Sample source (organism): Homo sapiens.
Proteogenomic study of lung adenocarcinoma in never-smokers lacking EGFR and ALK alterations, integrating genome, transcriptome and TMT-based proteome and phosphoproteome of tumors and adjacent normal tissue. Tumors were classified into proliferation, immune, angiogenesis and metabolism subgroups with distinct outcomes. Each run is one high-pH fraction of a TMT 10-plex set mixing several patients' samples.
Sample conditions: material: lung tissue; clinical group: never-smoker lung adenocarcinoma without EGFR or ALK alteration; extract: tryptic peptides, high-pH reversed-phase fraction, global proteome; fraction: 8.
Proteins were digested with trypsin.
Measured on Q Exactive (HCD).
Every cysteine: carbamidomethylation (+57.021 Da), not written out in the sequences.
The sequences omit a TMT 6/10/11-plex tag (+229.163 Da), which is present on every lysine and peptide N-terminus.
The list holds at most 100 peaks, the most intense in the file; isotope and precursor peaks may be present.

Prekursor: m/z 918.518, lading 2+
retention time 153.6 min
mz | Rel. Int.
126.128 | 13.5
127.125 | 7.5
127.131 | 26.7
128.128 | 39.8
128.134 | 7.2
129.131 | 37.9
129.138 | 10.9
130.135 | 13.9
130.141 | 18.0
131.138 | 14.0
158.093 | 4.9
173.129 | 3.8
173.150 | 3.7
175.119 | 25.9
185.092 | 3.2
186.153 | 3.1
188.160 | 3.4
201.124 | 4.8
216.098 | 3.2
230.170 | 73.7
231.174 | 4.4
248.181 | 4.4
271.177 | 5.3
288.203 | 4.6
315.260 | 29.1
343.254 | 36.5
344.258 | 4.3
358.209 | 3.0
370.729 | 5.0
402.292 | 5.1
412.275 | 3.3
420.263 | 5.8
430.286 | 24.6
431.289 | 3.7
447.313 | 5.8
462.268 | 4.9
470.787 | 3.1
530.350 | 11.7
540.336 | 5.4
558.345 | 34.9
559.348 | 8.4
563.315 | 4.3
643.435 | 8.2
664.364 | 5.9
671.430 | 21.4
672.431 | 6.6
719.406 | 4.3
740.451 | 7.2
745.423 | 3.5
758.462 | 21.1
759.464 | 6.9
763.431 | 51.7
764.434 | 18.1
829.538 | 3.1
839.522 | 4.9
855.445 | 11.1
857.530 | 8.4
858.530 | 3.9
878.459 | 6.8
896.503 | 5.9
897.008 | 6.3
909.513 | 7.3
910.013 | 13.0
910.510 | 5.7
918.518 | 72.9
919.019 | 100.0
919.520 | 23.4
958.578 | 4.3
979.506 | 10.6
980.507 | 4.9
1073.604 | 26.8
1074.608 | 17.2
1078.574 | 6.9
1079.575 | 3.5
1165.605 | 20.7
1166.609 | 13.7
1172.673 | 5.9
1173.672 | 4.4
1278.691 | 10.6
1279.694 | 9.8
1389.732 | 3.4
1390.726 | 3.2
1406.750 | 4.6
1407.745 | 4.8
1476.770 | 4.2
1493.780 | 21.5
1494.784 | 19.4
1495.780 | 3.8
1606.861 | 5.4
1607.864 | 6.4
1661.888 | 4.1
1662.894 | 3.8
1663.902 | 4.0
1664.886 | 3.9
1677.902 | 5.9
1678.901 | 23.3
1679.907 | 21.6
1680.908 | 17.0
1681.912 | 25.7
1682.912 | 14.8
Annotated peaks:
* 126.128 = tag reporter
* 127.125 = tag reporter
* 127.131 = tag reporter
* 128.128 = tag reporter
* 128.134 = tag reporter
* 129.131 = tag reporter
* 129.138 = tag reporter
* 130.135 = tag reporter
* 130.141 = tag reporter
* 131.138 = tag reporter
* 158.093 = y_1-17
* 173.129 = int(LS-28)
* 175.119 = y_1
* 201.124 = int(LS)
* 216.098 = int(SQ)
* 230.170 = intact tag
* 231.174 = intact tag 13C
* 271.177 = y_2-17
* 288.203 = y_2
* 315.260 = a_1
* 343.254 = b_1
* 344.258 = b_1 13C
* 358.209 = y_3-17
* 402.292 = a_2
* 412.275 = b_2-18
* 430.286 = b_2
* 431.289 = b_2 13C
* 462.268 = y_4
* 530.350 = a_3
* 540.336 = b_3-18
* 558.345 = b_3
* 559.348 = b_3 13C
* 563.315 = y_5
* 643.435 = a_4
* 664.364 = y_6
* 671.430 = b_4
* 672.431 = b_4 13C
* 740.451 = b_5-18
* 745.423 = y_7-18
* 758.462 = b_5
* 759.464 = b_5 13C
* 763.431 = y_7
* 764.434 = y_7 13C
* 829.538 = a_6
* 839.522 = b_6-18
* 857.530 = b_6
* 858.530 = b_6 13C
* 878.459 = y_8
* 909.513 = precursor-18^2
* 910.013 = precursor-17^2
* 910.510 = precursor-17^2 13C
* 918.518 = precursor^2
* 919.019 = precursor^2 13C
* 919.520 = precursor^2 13C2
* 958.578 = b_7
* 979.506 = y_9
* 980.507 = y_9 13C
* 1073.604 = b_8
* 1074.608 = b_8 13C
* 1078.574 = y_10
* 1079.575 = y_10 13C
* 1165.605 = y_11
* 1166.609 = y_11 13C
* 1172.673 = b_9
* 1173.672 = b_9 13C
* 1278.691 = y_12
* 1279.694 = y_12 13C
* 1389.732 = y_13-17
* 1390.726 = y_13-17 13C
* 1406.750 = y_13
* 1407.745 = y_13 13C
* 1493.780 = y_14
* 1494.784 = y_14 13C
* 1495.780 = y_14 13C2
Putative IDs:
1) LSQLSVTDVTTSSLR (confidence 0.99)
Formula: C75[13C]4H139N20[15N]O28 | Neutral mass: 1835.021 Da | Stretches of unproven order: none